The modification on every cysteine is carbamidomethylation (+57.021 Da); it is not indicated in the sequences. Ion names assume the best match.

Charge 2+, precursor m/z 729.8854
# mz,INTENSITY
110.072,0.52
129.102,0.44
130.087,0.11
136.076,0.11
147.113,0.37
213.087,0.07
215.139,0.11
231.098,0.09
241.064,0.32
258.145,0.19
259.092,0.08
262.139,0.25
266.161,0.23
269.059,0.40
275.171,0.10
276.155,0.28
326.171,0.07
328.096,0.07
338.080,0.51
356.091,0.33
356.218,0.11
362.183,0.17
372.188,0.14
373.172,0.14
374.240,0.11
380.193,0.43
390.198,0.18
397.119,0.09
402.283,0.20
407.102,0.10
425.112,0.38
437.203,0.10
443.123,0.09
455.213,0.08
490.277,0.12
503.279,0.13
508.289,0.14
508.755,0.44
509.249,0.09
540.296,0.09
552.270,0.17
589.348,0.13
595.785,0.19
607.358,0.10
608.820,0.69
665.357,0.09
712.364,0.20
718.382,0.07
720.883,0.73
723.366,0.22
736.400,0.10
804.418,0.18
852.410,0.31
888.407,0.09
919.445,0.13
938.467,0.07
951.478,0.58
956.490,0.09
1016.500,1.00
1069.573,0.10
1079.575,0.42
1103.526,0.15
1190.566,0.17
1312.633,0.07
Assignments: 147.113 (y1), 262.139 (y2), 390.198 (y3), 503.279 (y4), 723.366 (y6), 362.183 (y6(2+)), 852.410 (y7), 951.478 (y8), 1079.575 (y9), 540.296 (y9(2+)), 608.820 (y10(2+)), 665.357 (y11(2+)), 380.193 (b3), 508.289 (b4), 607.358 (b5), 736.400 (b6), 956.490 (b8), 1069.573 (b9), 129.102 (y1-H2O), 130.087 (y1-NH3), 372.188 (y3-H2O), 373.172 (y3-NH3), 490.277 (b4-H2O), 589.348 (b5-H2O), 718.382 (b6-H2O), 938.467 (b8-H2O), 215.139 (a2), 720.883 (precursor-H2O(2+)), 266.161 (internal-HK), 110.072 (immonium H), 136.076 (immonium Y)
Assignment: ELHKVEGYIQDK (99%)
Elemental formula: C65H103N17O21; Monoisotopic mass: 1457.7514 Da; Share of listed intensity explained: 53%; Observed mass: 1457.756 Da

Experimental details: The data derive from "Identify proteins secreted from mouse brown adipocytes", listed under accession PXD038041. The biological source of the sample is Mus musculus. Conditions of this sample: strain: immortalized brown preadipocytes; material: conditioned medium of differentiated brown adipocytes; medium: serum-free medium, 24 h; extract: 3-kDa concentrated secreted proteins, in-gel tryptic digest. Cleaved with trypsin. Which instrument? Q Exactive.